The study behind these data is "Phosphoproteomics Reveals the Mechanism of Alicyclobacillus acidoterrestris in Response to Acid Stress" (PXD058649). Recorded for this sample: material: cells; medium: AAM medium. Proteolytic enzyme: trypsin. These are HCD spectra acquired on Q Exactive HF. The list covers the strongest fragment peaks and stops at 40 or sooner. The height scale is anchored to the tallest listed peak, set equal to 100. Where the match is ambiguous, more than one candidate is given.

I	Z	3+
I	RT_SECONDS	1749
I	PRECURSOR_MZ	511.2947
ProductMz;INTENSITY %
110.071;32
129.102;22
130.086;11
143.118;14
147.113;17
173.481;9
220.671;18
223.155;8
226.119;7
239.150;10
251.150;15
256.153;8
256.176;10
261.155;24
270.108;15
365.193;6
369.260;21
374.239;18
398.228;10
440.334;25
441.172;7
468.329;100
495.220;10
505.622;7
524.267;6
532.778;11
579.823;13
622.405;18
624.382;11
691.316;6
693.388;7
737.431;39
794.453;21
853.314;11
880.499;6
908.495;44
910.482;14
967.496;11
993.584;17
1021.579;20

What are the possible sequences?
1. VRLVPGDGNIHINK 99%

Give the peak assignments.
110.071 = imm H, 129.102 = y1-H2O, 130.086 = y1-NH3, 147.113 = y1, 223.155 = internal IH-CO, 239.150 = b2-NH3, 251.150 = internal IH, 256.153 = y4²⁺, 256.176 = b2, 261.155 = y2, 270.108 = internal PGD, 365.193 = internal NIH, 369.260 = b3, 374.239 = y3, 398.228 = y7²⁺, 440.334 = a4, 441.172 = internal PGDGN, 468.329 = b4, 505.622 = prec-NH3³⁺, 524.267 = y10-NH3²⁺, 532.778 = y10²⁺, 579.823 = b11²⁺, 622.405 = b6, 624.382 = y5, 693.388 = b13²⁺, 737.431 = b7, 794.453 = b8, 880.499 = a9, 908.495 = b9, 910.482 = y8, 967.496 = y9, 993.584 = a10, 1021.579 = b10

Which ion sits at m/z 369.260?
The peak at m/z 369.260 is the ion b3, which here means the first 3 residues (VRL), charge 1+.